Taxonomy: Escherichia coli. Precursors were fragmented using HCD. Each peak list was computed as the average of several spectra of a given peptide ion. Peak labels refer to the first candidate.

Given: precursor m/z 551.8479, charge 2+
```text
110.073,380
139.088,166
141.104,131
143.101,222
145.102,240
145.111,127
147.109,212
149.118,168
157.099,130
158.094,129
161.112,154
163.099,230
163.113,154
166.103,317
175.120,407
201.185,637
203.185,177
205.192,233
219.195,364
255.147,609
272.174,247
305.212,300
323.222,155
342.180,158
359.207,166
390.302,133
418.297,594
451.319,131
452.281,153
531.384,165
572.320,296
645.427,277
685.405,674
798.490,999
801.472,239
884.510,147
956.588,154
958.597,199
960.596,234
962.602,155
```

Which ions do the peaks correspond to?
y1-NH3 158.094
y1 175.120
y2-NH3 255.147
y2 272.174
cleaved tag 305.212
y3-NH3 342.180
y3 359.207
a1 390.302
b1 418.297
b2 531.384
y5 572.320
b3 645.427
y6 685.405

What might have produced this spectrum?
(itraq8)-ILNVSPR
Confidence in the match: 0.99
Other candidates: none

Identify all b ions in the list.
b1, b2 and b3.